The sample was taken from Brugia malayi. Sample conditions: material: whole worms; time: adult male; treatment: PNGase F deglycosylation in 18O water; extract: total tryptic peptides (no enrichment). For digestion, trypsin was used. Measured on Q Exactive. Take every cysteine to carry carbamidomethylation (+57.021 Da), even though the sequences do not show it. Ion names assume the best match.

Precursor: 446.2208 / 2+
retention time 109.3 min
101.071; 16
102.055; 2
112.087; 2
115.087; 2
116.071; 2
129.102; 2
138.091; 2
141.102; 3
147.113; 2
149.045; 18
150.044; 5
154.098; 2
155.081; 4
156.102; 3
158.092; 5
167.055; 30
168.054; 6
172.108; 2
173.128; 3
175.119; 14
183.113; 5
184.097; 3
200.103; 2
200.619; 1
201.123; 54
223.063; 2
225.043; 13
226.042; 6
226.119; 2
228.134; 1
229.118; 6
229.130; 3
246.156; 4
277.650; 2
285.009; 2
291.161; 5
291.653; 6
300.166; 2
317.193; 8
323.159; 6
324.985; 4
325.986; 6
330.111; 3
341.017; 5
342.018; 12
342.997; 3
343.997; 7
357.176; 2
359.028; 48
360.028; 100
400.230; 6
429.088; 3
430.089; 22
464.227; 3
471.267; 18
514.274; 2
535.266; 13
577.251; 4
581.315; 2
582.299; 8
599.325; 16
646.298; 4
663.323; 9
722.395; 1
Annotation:
- y1, 175.119
- y2, 246.156
- y3, 317.193
- y4, 464.227
- y5, 535.266
- y6, 663.323
- b2, 229.118
- b3, 357.176
- y1-NH3, 158.092
- y2-NH3, 229.130
- y3-NH3, 300.166
- y4-CH4SO, 400.230
- y5-CH4SO, 471.267
- y6-CH4SO, 599.325
- a2, 201.123
- imm Q, 101.071
- imm R-NH3, 112.087
Call: DLQAM(ox)AAR [almost certain, 99%]
Mass error: -1.1 ppm